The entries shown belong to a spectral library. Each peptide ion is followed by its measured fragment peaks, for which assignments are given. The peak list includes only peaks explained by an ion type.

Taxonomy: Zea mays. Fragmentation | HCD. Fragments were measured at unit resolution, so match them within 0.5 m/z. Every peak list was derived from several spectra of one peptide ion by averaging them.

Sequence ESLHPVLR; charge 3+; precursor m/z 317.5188
158.08; 9 <y_1-NH3>
175.14; 40 <y_1>
199.12; 3 <b_2-H2O>
234.19; 12 <b_4 2+>
271.20; 13 <y_2-NH3>
288.25; 24 <y_2>
387.33; 20 <y_3>
388.39; 3 <y_3 isotope>
467.36; 12 <b_4 or y_4-NH3>
484.42; 100 <y_4>
485.37; 23 <y_4 isotope>
621.47; 5 <y_5>
622.40; 1 <y_5 isotope>
Posterior probability: 99%

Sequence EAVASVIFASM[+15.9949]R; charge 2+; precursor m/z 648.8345
120.24; 16 <immonium F>
157.13; 12 <y_1-H2O>
173.11; 37 <a_2>
175.16; 31 <y_1>
183.09; 28 <b_2-H2O>
201.09; 93 <b_2>
272.19; 23 <a_3>
282.17; 45 <b_3-H2O>
300.18; 41 <b_3>
353.19; 27 <b_4-H2O>
371.23; 15 <b_4>
409.27; 24 <y_3>
440.23; 34 <b_5-H2O>
480.27; 27 <y_4>
539.32; 12 <b_6-H2O>
610.30; 9 <y_5-NH3>
627.34; 75 <y_5>
628.31; 18 <y_5 isotope>
740.43; 100 <y_6>
741.37; 21 <y_6 isotope>
839.49; 39 <y_7>
926.49; 52 <y_8>
927.55; 23 <y_8 isotope>
980.57; 17 <y_9-NH3>
997.59; 46 <y_9>
998.65; 16 <y_9 isotope>
1096.68; 11 <y_10>
Posterior probability: 99%

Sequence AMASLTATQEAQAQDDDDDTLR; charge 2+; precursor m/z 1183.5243
157.16; 15 <y_1-H2O>
175.20; 32 <y_1 or a_2>
274.14; 24 <b_3>
343.28; 39 <b_4-H2O>
389.35; 29 <y_3>
456.36; 19 <b_5-H2O>
474.33; 13 <b_5>
504.38; 30 <y_4>
557.39; 39 <b_6-H2O>
575.41; 16 <b_6>
619.37; 59 <y_5>
628.36; 15 <b_7-H2O>
646.49; 12 <b_7 or y_11 2+>
734.47; 30 <y_6>
849.49; 46 <y_7>
850.49; 17 <y_7 isotope>
875.44; 14 <b_9>
964.41; 36 <y_8>
1075.52; 53 <b_11>
1092.43; 25 <y_9>
1093.54; 15 <y_9 isotope>
1163.61; 100 <y_10>
1164.68; 37 <y_10 isotope>
1185.71; 14 <b_12-H2O>
1273.64; 19 <y_11-H2O>
1274.69; 42 <b_13>
1275.56; 16 <b_13 isotope>
1291.70; 35 <y_11>
1292.67; 18 <y_11 isotope>
1362.62; 59 <y_12>
1491.76; 52 <y_13>
1602.72; 16 <y_14-NH3>
1720.94; 72 <y_15>
1721.93; 35 <y_15 isotope>
1791.89; 35 <y_16>
Posterior probability: 99%